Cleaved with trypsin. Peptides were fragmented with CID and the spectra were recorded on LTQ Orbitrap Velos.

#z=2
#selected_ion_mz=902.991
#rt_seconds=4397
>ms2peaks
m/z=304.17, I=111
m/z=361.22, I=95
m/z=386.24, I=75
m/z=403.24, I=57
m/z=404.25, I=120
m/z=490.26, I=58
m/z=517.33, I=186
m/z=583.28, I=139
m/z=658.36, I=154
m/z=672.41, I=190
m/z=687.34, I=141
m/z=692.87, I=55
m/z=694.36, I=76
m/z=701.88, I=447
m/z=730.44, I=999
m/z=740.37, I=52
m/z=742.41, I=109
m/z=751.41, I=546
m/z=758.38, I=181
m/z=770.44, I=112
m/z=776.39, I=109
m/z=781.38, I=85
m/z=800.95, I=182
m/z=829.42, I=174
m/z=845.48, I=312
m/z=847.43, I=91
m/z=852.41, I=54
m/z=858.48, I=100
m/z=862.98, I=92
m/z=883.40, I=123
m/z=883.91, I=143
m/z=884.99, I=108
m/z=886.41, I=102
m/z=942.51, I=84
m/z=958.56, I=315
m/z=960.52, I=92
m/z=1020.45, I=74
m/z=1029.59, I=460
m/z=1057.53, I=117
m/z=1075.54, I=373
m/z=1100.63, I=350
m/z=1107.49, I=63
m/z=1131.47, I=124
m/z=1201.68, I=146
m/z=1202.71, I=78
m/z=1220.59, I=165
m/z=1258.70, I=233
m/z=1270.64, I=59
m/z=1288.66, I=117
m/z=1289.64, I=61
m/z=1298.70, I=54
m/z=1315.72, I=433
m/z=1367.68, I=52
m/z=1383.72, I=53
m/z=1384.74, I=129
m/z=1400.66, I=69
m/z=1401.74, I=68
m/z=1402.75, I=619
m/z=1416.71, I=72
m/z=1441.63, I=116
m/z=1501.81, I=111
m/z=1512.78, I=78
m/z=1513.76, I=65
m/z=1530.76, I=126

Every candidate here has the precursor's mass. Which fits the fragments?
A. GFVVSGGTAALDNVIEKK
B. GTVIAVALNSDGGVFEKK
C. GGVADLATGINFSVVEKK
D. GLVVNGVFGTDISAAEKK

(A)

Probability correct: 99%
Assignments:
404.25 y3
517.33 y4
730.44 y6
845.48 y7
958.56 y8
1029.59 y9
1100.63 y10
1201.68 y11
1258.70 y12
1315.72 y13
658.36 y13^2
1402.75 y14
701.88 y14^2
1501.81 y15
751.41 y15^2
800.95 y16^2
304.17 b3
403.24 b4
490.26 b5
776.39 b9
847.43 b10
960.52 b11
1075.54 b12
1288.66 b14
1401.74 b15
1530.76 b16
386.24 y3-18
1298.70 y13-17
1384.74 y14-18
692.87 y14-18^2
742.41 y15-18^2
687.34 b8-18
758.38 b9-18
829.42 b10-18
942.51 b11-18
1057.53 b12-18
1270.64 b14-18
1383.72 b15-18
1512.78 b16-18
1513.76 b16-17